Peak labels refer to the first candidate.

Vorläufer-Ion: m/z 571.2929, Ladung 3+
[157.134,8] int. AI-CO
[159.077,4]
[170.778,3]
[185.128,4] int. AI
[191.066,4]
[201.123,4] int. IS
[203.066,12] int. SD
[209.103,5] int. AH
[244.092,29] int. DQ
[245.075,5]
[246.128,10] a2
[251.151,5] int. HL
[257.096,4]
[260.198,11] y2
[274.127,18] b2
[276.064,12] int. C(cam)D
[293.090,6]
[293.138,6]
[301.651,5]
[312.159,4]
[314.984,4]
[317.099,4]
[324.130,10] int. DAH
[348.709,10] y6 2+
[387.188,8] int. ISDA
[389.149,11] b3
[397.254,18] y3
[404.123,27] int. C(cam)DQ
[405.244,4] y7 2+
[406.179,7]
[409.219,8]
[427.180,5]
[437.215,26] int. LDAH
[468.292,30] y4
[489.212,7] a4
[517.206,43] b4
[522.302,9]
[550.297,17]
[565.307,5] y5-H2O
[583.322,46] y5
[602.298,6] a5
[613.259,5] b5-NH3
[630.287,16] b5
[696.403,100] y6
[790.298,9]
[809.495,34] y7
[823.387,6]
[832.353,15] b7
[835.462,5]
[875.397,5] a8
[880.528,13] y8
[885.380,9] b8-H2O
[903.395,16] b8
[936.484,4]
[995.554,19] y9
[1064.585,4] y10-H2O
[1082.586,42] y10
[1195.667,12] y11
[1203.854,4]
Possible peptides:
#1 LC(cam)DQISDAILDAHLK (confidence 0.99)
Mods: carbamidomethylation on C2; Elemental formula: C73H122N20O25S; Theoretical neutral mass: 1710.8611 Da; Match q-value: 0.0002; Neutral mass: 1710.857 Da; Order not fixed by the main ion series: L1-C2, L14-K15

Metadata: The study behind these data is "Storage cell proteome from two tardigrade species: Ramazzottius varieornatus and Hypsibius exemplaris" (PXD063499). Species listed for the study: Ramazzottius varieornatus and Hypsibius exemplaris. Conditions of this sample: material: storage cells; treatment: starved 48 h. Protease: trypsin. Instrument: Orbitrap Exploris 480; fragmentation: HCD.